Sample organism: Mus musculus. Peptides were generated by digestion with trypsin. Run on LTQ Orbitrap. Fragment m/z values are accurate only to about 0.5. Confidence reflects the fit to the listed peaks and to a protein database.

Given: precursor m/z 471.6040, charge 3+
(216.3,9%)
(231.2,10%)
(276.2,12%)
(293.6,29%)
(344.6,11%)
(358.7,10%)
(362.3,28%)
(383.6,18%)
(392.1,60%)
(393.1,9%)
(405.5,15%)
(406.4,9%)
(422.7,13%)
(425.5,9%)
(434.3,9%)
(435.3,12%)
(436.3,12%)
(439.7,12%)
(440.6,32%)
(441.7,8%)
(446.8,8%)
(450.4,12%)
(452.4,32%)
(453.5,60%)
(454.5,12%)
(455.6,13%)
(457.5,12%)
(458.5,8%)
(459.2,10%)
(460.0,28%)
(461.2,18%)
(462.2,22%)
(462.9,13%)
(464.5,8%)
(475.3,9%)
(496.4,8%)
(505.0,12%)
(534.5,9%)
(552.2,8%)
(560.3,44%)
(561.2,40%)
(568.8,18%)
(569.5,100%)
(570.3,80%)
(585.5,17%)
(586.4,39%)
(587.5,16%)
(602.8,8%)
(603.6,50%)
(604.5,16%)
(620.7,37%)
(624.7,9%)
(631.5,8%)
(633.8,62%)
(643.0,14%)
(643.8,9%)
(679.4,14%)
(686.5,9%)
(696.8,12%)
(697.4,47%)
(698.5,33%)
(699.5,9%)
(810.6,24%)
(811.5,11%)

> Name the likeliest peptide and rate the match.
FKEEYIQLSKK
ID confidence: 99%

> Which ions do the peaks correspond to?
276.2 b2 | 362.3 y3 | 440.6 y7++ | 475.3 y4 | 505.0 y8++ | 534.5 b4 | 569.5 y9++ | 603.6 y5 | 604.5 y5 13C | 633.8 y10++ or b10++ | 697.4 b5 | 810.6 b6 | 811.5 b6 13C